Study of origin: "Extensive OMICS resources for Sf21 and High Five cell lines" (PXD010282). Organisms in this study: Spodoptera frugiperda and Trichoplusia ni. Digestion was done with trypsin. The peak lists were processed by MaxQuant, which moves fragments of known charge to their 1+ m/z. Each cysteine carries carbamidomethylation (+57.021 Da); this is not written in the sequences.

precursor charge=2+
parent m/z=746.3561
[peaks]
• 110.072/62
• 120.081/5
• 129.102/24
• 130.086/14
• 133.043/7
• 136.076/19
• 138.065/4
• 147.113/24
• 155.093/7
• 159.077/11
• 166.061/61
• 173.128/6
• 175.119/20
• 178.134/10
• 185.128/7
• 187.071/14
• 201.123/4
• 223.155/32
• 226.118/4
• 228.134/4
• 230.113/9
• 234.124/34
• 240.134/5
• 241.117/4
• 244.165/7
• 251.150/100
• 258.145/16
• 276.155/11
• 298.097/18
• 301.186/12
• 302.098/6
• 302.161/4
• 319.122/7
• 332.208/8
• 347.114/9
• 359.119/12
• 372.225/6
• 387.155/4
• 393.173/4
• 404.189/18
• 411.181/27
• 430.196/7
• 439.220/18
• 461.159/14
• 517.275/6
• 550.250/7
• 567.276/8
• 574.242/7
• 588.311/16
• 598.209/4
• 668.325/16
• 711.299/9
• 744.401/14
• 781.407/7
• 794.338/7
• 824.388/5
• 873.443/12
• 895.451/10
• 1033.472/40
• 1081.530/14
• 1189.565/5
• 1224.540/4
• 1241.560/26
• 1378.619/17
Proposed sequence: IHCWNLTQYEK
Confidence in the match: 99%
Other candidates: -
Residues the ladder does not order: none
Peak annotations:
110.072  imm(H)
129.102  y1-H2O+
130.086  y1-NH3+
133.043  imm(C(cam))
136.076  imm(Y)
147.113  y1+
223.155  a2+
228.134  internal NL
230.113  internal TQ
251.150  b2+
258.145  y2-H2O+
276.155  y2+
298.097  internal HC
319.122  internal CW-CO
347.114  internal CW
393.173  b3-H2O+
411.181  b3+
439.220  y3+
461.159  internal CWN
550.250  y4-NH3+
567.276  y4+
574.242  internal CWNL
668.325  y5+
711.299  b5+
781.407  y6+
824.388  b6+
895.451  y7+
1081.530  y8+
1224.540  y9-NH3+
1241.560  y9+
1378.619  y10+